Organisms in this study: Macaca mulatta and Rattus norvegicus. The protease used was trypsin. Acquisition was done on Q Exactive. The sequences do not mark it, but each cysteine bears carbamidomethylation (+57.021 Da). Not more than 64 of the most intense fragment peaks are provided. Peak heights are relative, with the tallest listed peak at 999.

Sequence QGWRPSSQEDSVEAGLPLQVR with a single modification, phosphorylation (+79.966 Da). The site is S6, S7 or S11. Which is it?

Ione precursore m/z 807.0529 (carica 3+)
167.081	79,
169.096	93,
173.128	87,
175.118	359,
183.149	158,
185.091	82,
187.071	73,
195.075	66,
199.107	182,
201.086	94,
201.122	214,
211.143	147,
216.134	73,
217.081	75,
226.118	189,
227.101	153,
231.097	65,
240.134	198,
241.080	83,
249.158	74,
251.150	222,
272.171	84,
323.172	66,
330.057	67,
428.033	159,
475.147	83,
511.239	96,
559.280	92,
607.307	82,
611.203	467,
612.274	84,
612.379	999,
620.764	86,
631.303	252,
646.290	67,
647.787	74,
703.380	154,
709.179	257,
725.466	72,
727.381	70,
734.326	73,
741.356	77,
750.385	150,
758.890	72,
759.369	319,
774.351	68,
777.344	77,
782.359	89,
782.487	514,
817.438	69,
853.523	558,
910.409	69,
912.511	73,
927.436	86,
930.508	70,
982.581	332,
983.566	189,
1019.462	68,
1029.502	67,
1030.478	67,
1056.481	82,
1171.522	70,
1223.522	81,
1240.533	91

What is seen for b8 at 927.436, b9 at 1056.481 and b10 at 1171.522 fits S11 and does not fit S7. The ion evidence from b8 at 927.436, b9 at 1056.481 and b10 at 1171.522 matches a modified S11 and not a modification on S6. The modification is located at S11, i.e. QGWRPSSQEDS(ph)VEAGLPLQVR.

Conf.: near certain
Annotation: y1 at 175.12, b4-NH3 at 511.24, b5-H2O at 607.31, y5 at 612.38, b11-H3PO4^2+ at 620.76, y6 at 725.47, b7-NH3 at 782.36, y7 at 782.49, y8 at 853.52, b8-NH3 at 910.41, b8 at 927.44, y9 at 982.58, b9 at 1056.48, b10 at 1171.52, b11-H3PO4 at 1240.53